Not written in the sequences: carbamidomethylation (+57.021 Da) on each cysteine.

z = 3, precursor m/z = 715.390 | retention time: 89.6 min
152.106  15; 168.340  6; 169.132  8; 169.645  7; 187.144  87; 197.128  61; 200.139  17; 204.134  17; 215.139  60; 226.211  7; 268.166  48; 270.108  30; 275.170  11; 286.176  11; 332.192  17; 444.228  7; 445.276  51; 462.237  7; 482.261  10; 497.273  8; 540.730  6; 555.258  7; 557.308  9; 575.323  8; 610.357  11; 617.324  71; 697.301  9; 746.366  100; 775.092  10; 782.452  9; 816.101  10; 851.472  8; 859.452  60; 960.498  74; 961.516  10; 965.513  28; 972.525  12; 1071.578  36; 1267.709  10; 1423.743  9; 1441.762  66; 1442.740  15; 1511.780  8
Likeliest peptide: LTAAFAKPGDVLTLEGDLGAGK (secure, 99%)
Elemental formula: C96H158N24O31 | Calculated monoisotopic mass: 2143.1525 Da | Backbone bonds with an ion: 14 of 21 | From protein: tRNA threonylcarbamoyladenosine biosynthesis protein TsaE (tsaE, O05515) | Protein positions: 20-41 | Neutral mass: 2143.148 Da
Explained peaks:
187.14,a2+
197.13,b2-H2O+
200.14,int(AK)
204.13,y2+
215.14,b2+
268.17,b3-H2O+
270.11,int(PGD)
275.17,y3+
286.18,b3+
332.19,y4+
445.28,y5+
482.26,int(PGDVL)
557.31,b6-H2O+
575.32,b6+
617.32,y7+
746.37,y8+
782.45,b8-H2O+
859.45,y9+
960.50,y10+
965.51,y20++
972.53,b10+
1071.58,b11+
1267.71,b13-H2O+
1423.74,y15-H2O+
1441.76,y15+

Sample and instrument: Species listed for the study: Escherichia coli and Bacillus subtilis subsp. subtilis 6051-HGW. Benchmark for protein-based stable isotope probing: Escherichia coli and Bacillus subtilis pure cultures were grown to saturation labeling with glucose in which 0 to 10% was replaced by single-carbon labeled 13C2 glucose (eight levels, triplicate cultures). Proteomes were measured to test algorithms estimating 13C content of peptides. The sample: strain: ATCC 6051; material: cells; medium: Bacillus minimal medium with glucose; treatment: glucose-2-13C labeling; dose: 0% 13C2 glucose (natural abundance). The sample was digested using trypsin. Setup: Q Exactive Plus, HCD.